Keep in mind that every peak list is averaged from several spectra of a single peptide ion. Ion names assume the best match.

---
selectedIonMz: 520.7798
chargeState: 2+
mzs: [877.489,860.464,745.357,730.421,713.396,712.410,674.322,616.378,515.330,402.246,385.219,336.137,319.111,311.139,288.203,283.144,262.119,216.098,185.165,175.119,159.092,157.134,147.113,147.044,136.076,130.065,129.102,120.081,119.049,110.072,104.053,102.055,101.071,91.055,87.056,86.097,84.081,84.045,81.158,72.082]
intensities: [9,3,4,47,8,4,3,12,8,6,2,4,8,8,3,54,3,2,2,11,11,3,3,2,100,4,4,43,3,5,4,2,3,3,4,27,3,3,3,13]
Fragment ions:
136.076	Y immonium
283.144	a2
730.421	y6
120.081	F immonium
86.097	L/I immonium
616.378	y5
175.119	y1
877.489	y7
515.330	y4
713.396	y6-NH3
311.139	b2
402.246	y3
712.410	y6-H2O
87.056	N immonium
860.464	y7-NH3
288.203	y2
262.119	internal-FN
216.098	internal-NT
385.219	y3-NH3
Proposed sequence: YFNTLNLR (secure)
Modified residues: none
Chemical formula: C48H73N13O13
Calculated mass: 1039.5451 Da
Intensity explained: 80%
Source protein: Ketol-acid reductoisomerase (NADP(+)) (ilvC, P05793)

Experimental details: The sample is from Escherichia coli. Fragmentation method: HCD.